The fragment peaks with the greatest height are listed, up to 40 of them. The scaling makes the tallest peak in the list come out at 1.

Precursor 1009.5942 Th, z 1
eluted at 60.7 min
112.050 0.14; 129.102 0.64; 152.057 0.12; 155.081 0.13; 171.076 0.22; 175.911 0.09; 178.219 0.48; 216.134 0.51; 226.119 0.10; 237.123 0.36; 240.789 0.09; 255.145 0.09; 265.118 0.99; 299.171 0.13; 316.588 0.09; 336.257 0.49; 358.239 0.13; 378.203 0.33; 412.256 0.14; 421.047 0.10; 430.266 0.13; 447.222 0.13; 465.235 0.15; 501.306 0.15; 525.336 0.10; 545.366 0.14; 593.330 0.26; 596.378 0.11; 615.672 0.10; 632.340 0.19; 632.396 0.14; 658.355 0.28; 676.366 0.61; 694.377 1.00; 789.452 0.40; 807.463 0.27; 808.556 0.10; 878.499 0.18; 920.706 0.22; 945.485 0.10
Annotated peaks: y_5 = 545.37; y_6 +S = 632.40; b_2 +TY = 265.12; b_3 +I = 378.20; b_4 +S = 465.24; b_5 +K = 593.33; b_6 +T = 694.38; b_7 +I = 807.46; b_8 +A = 878.50; b_4-18 = 447.22; b_6-18 = 676.37; b_7-18 = 789.45; a_2 = 237.12; SK internal = 216.13; ISKT internal = 430.27
ID: TYISKTIAL 99%
PTMs: none; Molecular formula: C47H80N10O14; Theoretical neutral mass: 1008.5855 Da; Precursor error: +1.4 ppm; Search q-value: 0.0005; Protein: Exocyst complex component 3-like protein 2 (EXOC3L2, Q2M3D2); Position in protein: 512-520; Order not shown by the fragments: T1-Y2

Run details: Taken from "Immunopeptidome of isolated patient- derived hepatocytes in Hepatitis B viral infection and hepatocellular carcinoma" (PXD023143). This sample is of Homo sapiens origin. Experimental condition: extract: HLA-I bound peptides (immunoprecipitation). No protease step here; the peptides were measured undigested. The fragmentation method was HCD, and the measurements were made on Orbitrap Fusion Lumos.